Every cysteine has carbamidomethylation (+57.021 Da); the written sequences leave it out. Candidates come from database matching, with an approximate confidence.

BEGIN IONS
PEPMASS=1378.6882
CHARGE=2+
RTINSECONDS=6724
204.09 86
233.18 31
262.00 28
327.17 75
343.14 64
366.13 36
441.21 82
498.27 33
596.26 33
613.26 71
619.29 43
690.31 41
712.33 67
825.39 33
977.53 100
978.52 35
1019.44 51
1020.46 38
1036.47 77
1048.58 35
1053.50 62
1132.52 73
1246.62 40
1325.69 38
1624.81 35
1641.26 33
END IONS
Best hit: [Acetyl]-HYYIAAEEIIWNYAPSGIDIFTK
Confidence: 30%
Measured neutral mass: 2755.362 Da
Fragment annotation:
ion	m/z
b2	343.14
b4	619.29
y9	977.53
b8	1019.44
y10	1048.58
b9	1132.52
y12	1325.69
y14	1624.81

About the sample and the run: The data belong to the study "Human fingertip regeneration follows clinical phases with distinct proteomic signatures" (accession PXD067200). Source organism: Homo sapiens. Conditions of this sample: material: wound fluid; clinical group: fingertip amputation wound; treatment: silicone finger cap. The peptides come from proteins digested with trypsin. Spectrometer: Q Exactive HF.